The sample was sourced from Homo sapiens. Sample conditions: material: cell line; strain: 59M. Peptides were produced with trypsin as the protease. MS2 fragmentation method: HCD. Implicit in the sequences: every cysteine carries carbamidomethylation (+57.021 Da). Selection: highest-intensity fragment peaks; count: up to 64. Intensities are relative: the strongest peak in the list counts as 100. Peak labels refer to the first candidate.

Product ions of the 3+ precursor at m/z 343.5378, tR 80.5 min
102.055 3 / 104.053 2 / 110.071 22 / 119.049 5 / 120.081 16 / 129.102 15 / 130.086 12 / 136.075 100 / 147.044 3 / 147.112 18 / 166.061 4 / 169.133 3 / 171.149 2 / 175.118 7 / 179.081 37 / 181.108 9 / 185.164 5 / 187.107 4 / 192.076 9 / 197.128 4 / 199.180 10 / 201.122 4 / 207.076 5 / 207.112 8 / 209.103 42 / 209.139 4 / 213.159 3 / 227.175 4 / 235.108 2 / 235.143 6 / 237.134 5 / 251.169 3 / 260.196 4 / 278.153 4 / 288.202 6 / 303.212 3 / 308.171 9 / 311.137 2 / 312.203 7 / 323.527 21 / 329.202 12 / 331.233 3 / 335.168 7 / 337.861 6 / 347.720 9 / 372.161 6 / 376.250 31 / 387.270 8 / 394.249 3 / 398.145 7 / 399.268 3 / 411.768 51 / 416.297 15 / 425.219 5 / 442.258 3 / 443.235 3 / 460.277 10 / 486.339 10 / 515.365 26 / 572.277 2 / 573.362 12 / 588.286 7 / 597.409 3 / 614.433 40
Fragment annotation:
| m/z | ion |
|---|---|
| 147.112 | y1 |
| 303.212 | y2 |
| 416.297 | y3 |
| 515.365 | y4 |
| 614.433 | y5 |
| 376.250 | y6²⁺ |
| 251.169 | y6³⁺ |
| 411.768 | y7²⁺ |
| 207.076 | b1 |
| 129.102 | y1-H2O |
| 130.086 | y1-NH3 |
| 399.268 | y3-NH3 |
| 597.409 | y5-NH3 |
| 179.081 | a1 |
| 337.861 | p-NH3³⁺ |
| 181.108 | int. AH-CO |
| 185.164 | int. VL-CO |
| 209.103 | int. AH |
| 209.139 | int. HV-CO |
| 213.159 | int. VL |
| 237.134 | int. HV |
| 308.171 | int. AHV |
| 110.071 | H immonium |
| 136.075 | Y immonium |
Assignment: [Carbamyl]-YAHVVLRK (confidence 0.99)
Formula: C47H77N15O11
Theoretical neutral mass: 1027.5927 Da
Mass error: -1.1 ppm
Matched intensity: 65%
Cleavages seen: 7 of 7
Organism: Homo sapiens
Neutral mass: 1027.592 Da